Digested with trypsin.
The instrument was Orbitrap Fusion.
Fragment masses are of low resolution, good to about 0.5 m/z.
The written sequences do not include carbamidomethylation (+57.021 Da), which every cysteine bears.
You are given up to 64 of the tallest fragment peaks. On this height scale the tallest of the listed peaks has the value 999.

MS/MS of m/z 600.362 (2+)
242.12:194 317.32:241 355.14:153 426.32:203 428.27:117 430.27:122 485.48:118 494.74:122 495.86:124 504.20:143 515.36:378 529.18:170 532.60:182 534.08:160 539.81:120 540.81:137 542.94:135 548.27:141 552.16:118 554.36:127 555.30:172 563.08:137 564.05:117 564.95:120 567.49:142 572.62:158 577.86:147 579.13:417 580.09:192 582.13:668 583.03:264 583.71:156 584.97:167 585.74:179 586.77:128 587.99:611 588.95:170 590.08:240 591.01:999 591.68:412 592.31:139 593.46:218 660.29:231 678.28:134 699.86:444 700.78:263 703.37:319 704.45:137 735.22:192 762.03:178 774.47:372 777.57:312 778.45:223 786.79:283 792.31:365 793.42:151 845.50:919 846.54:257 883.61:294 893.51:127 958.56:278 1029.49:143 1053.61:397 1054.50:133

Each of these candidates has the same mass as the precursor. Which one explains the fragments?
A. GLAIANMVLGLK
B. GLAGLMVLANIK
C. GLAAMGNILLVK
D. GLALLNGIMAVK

A, which is GLAIANMVLGLK. For the b and y ions, the match counts are 15 for A, 6 for B, 7 for C and 10 for D.

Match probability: 0.99
Peak assignments: b3 242.12; y3 317.32; b4 355.14; b5 426.32; y4 430.27; y10^2+ 515.36; precursor-H2O^2+ 591.01; y6 660.29; y7 774.47; y8 845.50; y8 M+1 846.54; b9 883.61; y9 958.56; y10 1029.49; b11 1053.61; b11 M+1 1054.50